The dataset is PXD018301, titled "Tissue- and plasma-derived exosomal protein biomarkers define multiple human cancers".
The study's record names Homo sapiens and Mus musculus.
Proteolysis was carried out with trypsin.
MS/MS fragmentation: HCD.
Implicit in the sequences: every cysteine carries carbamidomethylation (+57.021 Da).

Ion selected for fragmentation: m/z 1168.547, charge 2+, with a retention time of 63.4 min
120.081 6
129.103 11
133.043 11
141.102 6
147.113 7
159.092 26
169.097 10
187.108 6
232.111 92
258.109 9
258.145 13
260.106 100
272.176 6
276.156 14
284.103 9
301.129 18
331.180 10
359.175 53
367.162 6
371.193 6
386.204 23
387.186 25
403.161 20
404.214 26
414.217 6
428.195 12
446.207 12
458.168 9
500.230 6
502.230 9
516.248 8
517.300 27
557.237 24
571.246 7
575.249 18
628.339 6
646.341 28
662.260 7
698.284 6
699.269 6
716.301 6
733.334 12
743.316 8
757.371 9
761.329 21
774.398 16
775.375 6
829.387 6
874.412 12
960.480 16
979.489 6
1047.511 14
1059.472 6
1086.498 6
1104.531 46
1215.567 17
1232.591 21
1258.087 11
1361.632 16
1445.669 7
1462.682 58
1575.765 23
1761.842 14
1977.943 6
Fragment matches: y1-H2O = 129.10; a1 = 133.04; y1 = 147.11; imm. W = 159.09; internal-VS-H2O = 169.10; internal-VS = 187.11; a2 = 232.11; internal-EQ = 258.11; y2-H2O = 258.15; b2 = 260.11; y2 = 276.16; a3 = 331.18; b3 = 359.18; internal-QEI = 371.19; y3-H2O = 386.20; y3-NH3 = 387.19; internal-SEW = 403.16; y3 = 404.21; b4-H2O = 428.20; b4 = 446.21; internal-VSEW = 502.23; internal-SEWI = 516.25; y4 = 517.30; b5-H2O = 557.24; b5 = 575.25; y5 = 646.34; a6 = 733.33; b6-H2O = 743.32; y6-NH3 = 757.37; b6 = 761.33; y6 = 774.40; b7 = 874.41; y7 = 960.48; y8 = 1047.51; b9-H2O = 1086.50; y9 = 1104.53; y10-NH3 = 1215.57; y10 = 1232.59; y11 = 1361.63; y12 = 1462.68; y13 = 1575.77; y14 = 1761.84
Peptide candidates:
* CVVSEWITEQGSWQEIQEK: very strong
PTMs: only the fixed ones | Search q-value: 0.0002 | Species: Mus musculus | Precursor neutral mass: 2335.079 Da